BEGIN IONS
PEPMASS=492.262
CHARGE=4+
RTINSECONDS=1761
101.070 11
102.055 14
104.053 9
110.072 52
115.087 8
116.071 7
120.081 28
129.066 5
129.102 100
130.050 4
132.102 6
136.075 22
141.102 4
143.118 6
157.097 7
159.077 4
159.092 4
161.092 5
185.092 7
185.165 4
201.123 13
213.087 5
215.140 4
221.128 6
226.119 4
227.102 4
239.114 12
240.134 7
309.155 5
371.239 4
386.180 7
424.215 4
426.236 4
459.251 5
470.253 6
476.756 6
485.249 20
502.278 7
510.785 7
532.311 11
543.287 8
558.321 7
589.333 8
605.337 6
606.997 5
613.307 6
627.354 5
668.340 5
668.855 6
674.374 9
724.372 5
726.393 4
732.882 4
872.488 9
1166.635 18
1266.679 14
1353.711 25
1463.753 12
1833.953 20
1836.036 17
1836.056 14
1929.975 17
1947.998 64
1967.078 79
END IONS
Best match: HTFVQSGSHLAAREKANL, probability 90%
PTMs: none | Formula: C85H136N28O26 | Calculated monoisotopic mass: 1965.0181 Da | Matched intensity: 28% | Backbone bonds with an ion: 8 of 17 | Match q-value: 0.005 | Observed mass: 1965.019 Da
Matched peaks: 132.102 (y1), 872.488 (y8), 605.337 (y11^2), 1266.679 (y12), 1353.711 (y13), 239.114 (b2), 386.180 (b3), 485.249 (b4), 613.307 (b5), 668.855 (y13-NH3^2), 1463.753 (y14-H2O), 732.882 (y14-NH3^2), 101.070 (immonium Q), 102.055 (immonium E), 110.072 (immonium H), 120.081 (immonium F)

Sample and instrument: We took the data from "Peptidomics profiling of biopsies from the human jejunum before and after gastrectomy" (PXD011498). Sample source (organism): Homo sapiens. The study asks whether the peptide hormone content of the human jejunum changes after total gastrectomy, which could explain the raised plasma GLP-1 and PYY seen after surgery. Jejunal biopsies taken at surgery were compared with endoscopic biopsies from the same site after surgery, using intact-peptide LC-MS/MS. Recorded for this sample: material: jejunum biopsy tissue; extract: peptides, guanidine HCl homogenate, acetonitrile precipitation, HLB solid phase extraction, reduced and alkylated. Undigested sample; no protease applied. MS instrument: Q Exactive.